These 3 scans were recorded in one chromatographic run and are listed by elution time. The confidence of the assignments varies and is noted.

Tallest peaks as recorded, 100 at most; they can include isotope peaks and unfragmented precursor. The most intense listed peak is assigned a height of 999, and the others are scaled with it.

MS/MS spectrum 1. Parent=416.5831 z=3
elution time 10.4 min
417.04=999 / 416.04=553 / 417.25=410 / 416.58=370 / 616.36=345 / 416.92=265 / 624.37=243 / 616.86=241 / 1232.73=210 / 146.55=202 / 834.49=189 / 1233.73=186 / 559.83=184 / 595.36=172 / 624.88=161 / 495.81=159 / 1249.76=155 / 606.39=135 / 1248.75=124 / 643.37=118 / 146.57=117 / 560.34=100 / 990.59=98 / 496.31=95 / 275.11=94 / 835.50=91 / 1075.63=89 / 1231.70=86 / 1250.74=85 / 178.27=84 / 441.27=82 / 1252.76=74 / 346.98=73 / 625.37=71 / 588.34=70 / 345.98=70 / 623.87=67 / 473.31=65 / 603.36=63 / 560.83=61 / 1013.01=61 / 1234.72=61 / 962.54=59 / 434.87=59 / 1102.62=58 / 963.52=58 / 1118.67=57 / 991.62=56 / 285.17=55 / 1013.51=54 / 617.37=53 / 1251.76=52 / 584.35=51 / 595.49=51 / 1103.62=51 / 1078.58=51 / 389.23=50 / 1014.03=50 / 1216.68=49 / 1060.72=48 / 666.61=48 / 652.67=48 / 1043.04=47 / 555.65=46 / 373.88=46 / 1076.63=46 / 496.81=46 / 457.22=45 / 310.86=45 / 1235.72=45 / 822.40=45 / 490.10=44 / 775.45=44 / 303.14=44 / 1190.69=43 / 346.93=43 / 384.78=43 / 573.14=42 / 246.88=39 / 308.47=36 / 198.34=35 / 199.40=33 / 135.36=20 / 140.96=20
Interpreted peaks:
416.58,parent(3+)
416.92,parent(3+) iso1
624.37,parent(2+)
834.49,c6
559.83,c8(2+)
624.88,parent(2+) iso1
495.81,c7(2+)
643.37,z5
560.34,c8(2+) iso1
990.59,c7
496.31,c7(2+) iso1
835.50,c6 iso1
1075.63,z8
625.37,parent(2+) iso2
962.54,z7
1118.67,c8
1076.63,z8+H
496.81,c7(2+) iso2
Candidate: RLYREVRQK - 0.90
Calculated monoisotopic mass: 1246.7258 Da | Precursor error: +1.3 ppm | Matched intensity: 27% | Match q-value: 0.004 | Protein: 2-oxoglutarate and iron-dependent oxygenase domain-containing protein 3 (OGFOD3, Q6PK18) | Order not shown by the fragments: Y3-R4, E5-V6

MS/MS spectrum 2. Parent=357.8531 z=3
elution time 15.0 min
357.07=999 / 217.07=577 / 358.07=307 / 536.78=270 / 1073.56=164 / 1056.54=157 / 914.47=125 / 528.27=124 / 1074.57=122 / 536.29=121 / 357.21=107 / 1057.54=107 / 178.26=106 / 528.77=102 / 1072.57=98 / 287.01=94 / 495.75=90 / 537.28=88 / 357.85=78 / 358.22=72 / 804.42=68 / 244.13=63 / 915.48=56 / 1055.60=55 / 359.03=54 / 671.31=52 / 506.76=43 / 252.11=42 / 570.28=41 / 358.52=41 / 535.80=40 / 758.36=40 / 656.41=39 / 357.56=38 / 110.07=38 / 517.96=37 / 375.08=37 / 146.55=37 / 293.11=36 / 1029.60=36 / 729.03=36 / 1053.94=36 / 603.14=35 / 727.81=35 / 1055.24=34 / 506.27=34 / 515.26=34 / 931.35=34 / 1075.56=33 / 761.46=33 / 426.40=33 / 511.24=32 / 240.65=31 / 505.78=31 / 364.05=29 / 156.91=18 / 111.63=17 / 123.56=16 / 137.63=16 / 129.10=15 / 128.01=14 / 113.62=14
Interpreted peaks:
914.47,c8
357.85,parent(3+)
804.42,z7
915.48,c8 iso1
671.31,c6
252.11,b2
570.28,c5
758.36,c7
110.07,immonium H
Candidate: HNFPGTSRR - 0.80

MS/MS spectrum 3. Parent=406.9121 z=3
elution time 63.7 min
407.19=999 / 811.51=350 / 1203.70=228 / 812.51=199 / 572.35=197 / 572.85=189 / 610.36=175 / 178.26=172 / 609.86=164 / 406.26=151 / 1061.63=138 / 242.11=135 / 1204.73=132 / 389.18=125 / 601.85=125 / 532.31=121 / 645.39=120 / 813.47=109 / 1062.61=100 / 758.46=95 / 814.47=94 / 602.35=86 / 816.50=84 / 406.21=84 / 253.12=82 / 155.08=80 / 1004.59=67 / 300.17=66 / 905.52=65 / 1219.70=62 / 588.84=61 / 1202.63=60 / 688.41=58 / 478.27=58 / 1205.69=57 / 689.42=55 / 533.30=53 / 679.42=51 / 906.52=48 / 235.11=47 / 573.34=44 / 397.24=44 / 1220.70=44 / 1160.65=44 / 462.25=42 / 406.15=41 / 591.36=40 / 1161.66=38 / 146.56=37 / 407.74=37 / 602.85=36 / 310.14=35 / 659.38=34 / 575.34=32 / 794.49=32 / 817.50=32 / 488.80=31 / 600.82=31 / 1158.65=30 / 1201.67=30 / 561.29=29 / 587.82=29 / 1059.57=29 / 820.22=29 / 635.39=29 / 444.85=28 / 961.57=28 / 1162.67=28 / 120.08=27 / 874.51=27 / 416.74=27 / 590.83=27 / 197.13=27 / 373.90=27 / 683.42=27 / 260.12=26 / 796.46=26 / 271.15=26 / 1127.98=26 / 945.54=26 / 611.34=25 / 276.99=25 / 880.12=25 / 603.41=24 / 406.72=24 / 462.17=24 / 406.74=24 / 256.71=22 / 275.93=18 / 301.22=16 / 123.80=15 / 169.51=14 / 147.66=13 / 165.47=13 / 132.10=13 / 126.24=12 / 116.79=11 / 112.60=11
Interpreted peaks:
1061.63,c10
532.31,c5
645.39,c6
758.46,c7
816.50,z7
1004.59,c9
905.52,c8
688.41,z6
478.27,y4
462.25,z4
591.36,y5
575.34,z5
488.80,y9(2+)
961.57,z9+H
120.08,immonium F
Candidate: EISGKIIFVGR - 0.95
Calculated monoisotopic mass: 1217.7132 Da | Precursor error: +1.0 ppm | Matched intensity: 14% | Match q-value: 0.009 | Protein: Polyadenylate-binding protein 4 (PABPC4, Q13310) | Order not shown by the fragments: E1-I2, S3-G4

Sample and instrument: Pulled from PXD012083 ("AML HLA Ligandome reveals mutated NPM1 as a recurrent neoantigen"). The sample was prepared from Homo sapiens. Cell lysis, HLA class I capture with W6/32 or HLA-DR capture with L243 on Protein A Sepharose, acetic acid elution, MWCO filtration, C18 StageTip desalting; nanoLC-MS/MS on in-house C18 columns, Orbitrap Elite (patients) or Fusion Lumos (cell lines). Sample conditions: clinical group: acute myeloid leukemia; extract: HLA-bound peptides (immunoprecipitation). Digestion enzyme: none used. Spectra were acquired by EThcD fragmentation.